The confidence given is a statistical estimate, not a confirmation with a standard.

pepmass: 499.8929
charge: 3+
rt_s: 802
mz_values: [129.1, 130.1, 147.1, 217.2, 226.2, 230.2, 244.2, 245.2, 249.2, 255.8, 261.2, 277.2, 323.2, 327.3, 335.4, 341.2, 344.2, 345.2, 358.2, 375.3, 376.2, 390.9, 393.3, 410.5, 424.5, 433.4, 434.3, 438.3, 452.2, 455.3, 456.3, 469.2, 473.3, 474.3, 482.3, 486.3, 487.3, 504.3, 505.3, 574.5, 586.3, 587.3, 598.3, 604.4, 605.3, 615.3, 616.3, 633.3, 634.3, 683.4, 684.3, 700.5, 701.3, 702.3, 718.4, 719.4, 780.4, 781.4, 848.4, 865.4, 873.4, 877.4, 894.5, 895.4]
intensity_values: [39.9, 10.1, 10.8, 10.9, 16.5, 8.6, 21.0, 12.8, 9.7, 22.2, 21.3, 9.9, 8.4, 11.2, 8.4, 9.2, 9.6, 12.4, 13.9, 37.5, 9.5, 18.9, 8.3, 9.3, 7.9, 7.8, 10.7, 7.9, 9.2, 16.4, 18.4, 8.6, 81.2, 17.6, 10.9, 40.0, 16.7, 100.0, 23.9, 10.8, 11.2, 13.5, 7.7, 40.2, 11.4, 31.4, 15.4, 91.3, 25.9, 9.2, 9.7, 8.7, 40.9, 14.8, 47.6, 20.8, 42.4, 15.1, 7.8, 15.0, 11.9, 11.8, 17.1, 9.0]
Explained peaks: 147.1 (y1), 261.2 (y2), 375.3 (y3), 504.3 (y4), 633.3 (y5), 780.4 (y6), 390.9 (y6++), 894.5 (y7), 230.2 (b2), 344.2 (b3), 473.3 (b4), 604.4 (b5), 718.4 (b6), 865.4 (b7), 433.4 (b7++), 129.1 (y1-H2O), 244.2 (y2-NH3), 358.2 (y3-NH3), 486.3 (y4-H2O), 877.4 (y7-NH3), 327.3 (b3-NH3), 455.3 (b4-H2O), 456.3 (b4-NH3), 586.3 (b5-H2O), 587.3 (b5-NH3), 848.4 (b7-NH3), 424.5 (b7-H2O++), 376.2 (y3 isotope), 474.3 (b4 isotope), 505.3 (y4 isotope), 605.3 (b5 isotope), 634.3 (y5 isotope), 719.4 (b6 isotope), 781.4 (y6 isotope), 895.4 (y7 isotope)
Assignment: KTNEMNFEENNK - 0.99
Formula: C61H96N18O24S; Matched intensity: 71%; Bonds covered: 10 of 11; From protein: Protein GrpE (grpE, B8I306)

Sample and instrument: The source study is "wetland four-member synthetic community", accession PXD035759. Conditions of this sample: organism: Ruminiclostridium cellulolyticum + Desulfovibrio vulgaris + Methanospirillum hungatei + Methanosaeta concilii; strain: H10 + Hildenborough + JF-1 + GP6; material: cells (quad-culture cell pellet); medium: modified VM medium with 10 g/L cellulose. For digestion, trypsin was used. Acquisition details: instrument LTQ Orbitrap Elite, fragmentation HCD. MS2 resolution: low (0.5 m/z tolerance).